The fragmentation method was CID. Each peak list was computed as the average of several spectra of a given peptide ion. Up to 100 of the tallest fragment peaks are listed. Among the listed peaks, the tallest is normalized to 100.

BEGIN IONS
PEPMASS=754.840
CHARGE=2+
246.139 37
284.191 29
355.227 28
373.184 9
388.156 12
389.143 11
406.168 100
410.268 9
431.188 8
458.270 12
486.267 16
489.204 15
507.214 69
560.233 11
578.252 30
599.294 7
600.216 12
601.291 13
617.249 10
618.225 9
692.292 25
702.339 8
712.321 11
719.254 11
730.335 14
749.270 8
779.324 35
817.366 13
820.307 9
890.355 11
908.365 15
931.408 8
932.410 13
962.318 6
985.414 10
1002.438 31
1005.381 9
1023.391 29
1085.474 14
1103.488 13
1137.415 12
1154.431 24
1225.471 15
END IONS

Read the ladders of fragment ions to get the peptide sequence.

In neutral form, the 2+ precursor at m/z 754.840 has a mass of 1507.665 Da.

y series, read from the C-terminus, beginning at water plus a proton (19.018):
y2 246.139: +227.121 = a gap (could be A + R, or L/I + N, or Q + V, in either order)
y? 406.168: +160.029 = a gap (could be C + G, in either order)
y? 507.214: +101.046 = T
y? 578.252: +71.038 = A
y? 692.292: +114.040 = N
y? 779.324: +87.032 = S
y? 908.365: +129.041 = E
y? 1023.391: +115.026 = D
y? 1154.431: +131.040 = M
y? 1225.471: +71.040 = A
What remains between the final y ion and the whole peptide (MH+)? 283.20 = an unassigned stretch

b series, read from the N-terminus, beginning at a proton (1.007):
b? 284.191: +283.184 = an unassigned stretch
b? 355.227: +71.036 = A
b? 486.267: +131.040 = M
b? 601.291: +115.024 = D
b? 730.335: +129.044 = E
b? 817.366: +87.031 = S
b? 931.408: +114.042 = N
b? 1002.438: +71.030 = A
b? 1103.488: +101.050 = T
(MH+ - H2O) less the final b ion: 387.17 = an unassigned stretch

Reading, N- to C-terminus: <283.184>AMDESNAT<160.029><227.121> (unresolved stretches are given as masses).

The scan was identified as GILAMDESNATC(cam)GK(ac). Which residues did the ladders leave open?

- GIL: calculated 283.190, observed 283.184
- C(cam): calculated 160.031, observed 160.029
- GK(ac): calculated 227.127, observed 227.121
Calculated mass 1507.665 Da; observed 1507.665 Da.

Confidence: 99%
Peaks accounted for: 406.168 is y3, 507.214 is y4, 246.139 is y2, 779.324 is y7, 1002.438 is b10, 578.252 is y5, 284.191 is b3, 1023.391 is y9, 355.227 is b4, 692.292 is y6, 1154.431 is y10, 486.267 is b5, 1225.471 is y11, 489.204 is y4-H2O, 908.365 is y8, 730.335 is b7, 1085.474 is b11-H2O, 601.291 is b6, 817.366 is b8, 1103.488 is b11, 388.156 is y3-H2O, 1137.415 is y10-NH3, 458.270 is a5, 389.143 is y3-NH3, 560.233 is y5-H2O, 712.321 is b7-H2O, 890.355 is y8-H2O, 985.414 is b10-NH3, 1005.381 is y9-H2O, 702.339 is a7, 931.408 is b9, 431.188 is int LAMD